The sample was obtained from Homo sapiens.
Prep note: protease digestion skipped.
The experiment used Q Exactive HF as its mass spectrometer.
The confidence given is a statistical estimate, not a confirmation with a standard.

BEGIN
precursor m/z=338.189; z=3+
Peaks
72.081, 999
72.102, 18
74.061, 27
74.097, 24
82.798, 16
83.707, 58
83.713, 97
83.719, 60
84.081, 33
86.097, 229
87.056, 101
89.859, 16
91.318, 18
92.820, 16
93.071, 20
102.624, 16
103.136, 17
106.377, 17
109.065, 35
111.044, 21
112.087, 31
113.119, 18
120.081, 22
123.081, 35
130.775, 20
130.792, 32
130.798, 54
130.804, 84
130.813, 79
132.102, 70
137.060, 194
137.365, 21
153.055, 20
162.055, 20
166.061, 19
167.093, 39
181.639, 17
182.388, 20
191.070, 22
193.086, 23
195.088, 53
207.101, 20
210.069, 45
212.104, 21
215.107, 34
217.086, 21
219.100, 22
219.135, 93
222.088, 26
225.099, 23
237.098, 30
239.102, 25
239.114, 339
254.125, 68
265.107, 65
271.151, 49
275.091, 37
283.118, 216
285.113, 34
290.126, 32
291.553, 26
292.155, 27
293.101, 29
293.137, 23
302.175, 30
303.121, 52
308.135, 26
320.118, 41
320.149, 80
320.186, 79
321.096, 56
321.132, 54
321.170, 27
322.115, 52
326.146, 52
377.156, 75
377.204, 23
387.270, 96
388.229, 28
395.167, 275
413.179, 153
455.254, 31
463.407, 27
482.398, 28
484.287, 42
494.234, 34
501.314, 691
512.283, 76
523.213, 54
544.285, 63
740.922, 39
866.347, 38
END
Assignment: THSSVNRVL 99%
PTMs: none; Elemental formula: C42H73N15O14; Backbone bonds with an ion: 6 of 8; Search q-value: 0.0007; From protein: Activating molecule in BECN1-regulated autophagy protein 1 (AMBRA1, Q9C0C7); Protein positions: 831-839; Precursor neutral mass: 1011.545 Da; Residues the ladder does not order: T1-H2, R7-V8
Identified fragments: imm V (72.081), y4 (501.314), b2 (239.114), b4-H2O (395.167), imm L/I (86.097), b4 (413.179), imm N (87.056), y3 (387.270), y1 (132.102), b3 (326.146), int. NR (271.151), y4-NH3 (484.287), b5-H2O (494.234), imm R-NH3 (112.087), a1 (74.061), b3-H2O (308.135), int. HS (225.099)